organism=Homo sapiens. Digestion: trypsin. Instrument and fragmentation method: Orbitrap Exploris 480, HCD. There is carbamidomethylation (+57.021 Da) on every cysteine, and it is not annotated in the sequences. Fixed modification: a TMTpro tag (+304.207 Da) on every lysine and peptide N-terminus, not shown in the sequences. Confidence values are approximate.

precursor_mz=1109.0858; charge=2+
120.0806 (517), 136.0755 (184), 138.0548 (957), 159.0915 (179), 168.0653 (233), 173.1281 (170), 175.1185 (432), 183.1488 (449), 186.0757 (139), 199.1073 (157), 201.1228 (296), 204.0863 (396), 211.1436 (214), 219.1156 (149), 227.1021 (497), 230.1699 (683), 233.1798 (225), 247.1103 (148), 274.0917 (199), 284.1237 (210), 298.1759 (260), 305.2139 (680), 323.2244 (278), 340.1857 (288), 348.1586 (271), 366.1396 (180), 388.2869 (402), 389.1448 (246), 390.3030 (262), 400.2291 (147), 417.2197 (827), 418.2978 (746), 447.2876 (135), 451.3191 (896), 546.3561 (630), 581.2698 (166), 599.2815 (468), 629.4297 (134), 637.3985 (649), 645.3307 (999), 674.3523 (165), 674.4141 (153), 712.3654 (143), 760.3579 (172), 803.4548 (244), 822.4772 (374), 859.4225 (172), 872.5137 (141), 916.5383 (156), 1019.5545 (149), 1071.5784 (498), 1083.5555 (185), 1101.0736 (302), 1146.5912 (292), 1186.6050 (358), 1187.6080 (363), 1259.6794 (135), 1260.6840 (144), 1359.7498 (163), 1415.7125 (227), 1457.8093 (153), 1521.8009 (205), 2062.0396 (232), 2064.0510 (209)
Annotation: y1 at 175.1185, y3 at 417.2197, y5 at 645.3307, y6 at 760.3579, y7 at 859.4225, y9 at 1071.5784, y10 at 1186.6050, b1 at 418.2978, b2 at 546.3561, b3 at 674.4141, b4 at 803.4548, b5 at 916.5383, b7 at 1146.5912, b8 at 1259.6794, b10 at 1457.8093, a1 at 390.3030, whole tag at 305.2139, y10 iso1 at 1187.6080, b8 iso1 at 1260.6840
Likeliest peptide: LQQELDDLVVDLDNQR - 0.99
Molecular formula: C88[13C]7H158N24[15N]2O34
Matched intensity: 36%
Bond coverage: 13 of 15
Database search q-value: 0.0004
Observed mass: 2216.157 Da
Order not fixed by the main ion series: L12-D13, N14-Q15